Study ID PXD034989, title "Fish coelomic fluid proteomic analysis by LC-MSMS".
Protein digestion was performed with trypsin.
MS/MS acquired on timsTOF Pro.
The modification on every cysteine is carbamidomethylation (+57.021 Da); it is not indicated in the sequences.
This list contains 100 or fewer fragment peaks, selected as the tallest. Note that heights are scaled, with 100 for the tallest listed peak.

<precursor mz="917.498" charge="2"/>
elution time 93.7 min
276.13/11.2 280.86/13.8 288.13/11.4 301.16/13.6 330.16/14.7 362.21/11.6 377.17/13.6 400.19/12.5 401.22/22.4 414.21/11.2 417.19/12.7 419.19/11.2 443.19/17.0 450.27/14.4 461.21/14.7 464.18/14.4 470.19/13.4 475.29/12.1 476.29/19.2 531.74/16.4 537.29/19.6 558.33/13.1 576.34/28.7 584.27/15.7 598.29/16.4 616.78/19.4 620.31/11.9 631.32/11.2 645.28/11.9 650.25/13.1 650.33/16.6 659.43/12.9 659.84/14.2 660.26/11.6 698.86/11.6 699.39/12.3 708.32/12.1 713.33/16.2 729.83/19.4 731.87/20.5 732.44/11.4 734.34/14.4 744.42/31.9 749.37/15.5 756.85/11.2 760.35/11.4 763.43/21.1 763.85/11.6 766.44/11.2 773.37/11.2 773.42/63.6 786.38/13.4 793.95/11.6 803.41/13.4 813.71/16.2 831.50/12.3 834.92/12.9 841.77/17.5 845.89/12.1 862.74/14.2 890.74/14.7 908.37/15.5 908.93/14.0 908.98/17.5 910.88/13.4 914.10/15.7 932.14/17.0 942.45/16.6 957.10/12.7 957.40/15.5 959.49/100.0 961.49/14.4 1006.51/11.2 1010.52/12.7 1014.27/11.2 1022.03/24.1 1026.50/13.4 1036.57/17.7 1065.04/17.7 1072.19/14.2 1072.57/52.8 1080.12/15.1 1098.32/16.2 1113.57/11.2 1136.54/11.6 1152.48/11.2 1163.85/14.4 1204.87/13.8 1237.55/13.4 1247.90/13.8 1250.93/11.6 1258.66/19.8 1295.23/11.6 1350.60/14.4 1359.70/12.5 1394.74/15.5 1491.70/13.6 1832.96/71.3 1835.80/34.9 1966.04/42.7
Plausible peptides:
- FTLITWIGENVSGLQR, probability 90%
Modifications: none
Formula: C84H132N22O24
Calculated mass: 1832.9785 Da
Share of listed intensity explained: 22%
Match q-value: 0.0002
Observed mass: 1832.981 Da
Ions assigned: 362.21 is b3; 475.29 is b4; 558.33 is b5-H2O; 576.34 is b5; 744.42 is b6-H2O; 773.42 is y7; 908.98 is p-NH3 2+; 942.45 is y9-NH3; 959.49 is y9; 1072.57 is y10; 1258.66 is y11; 1359.70 is y12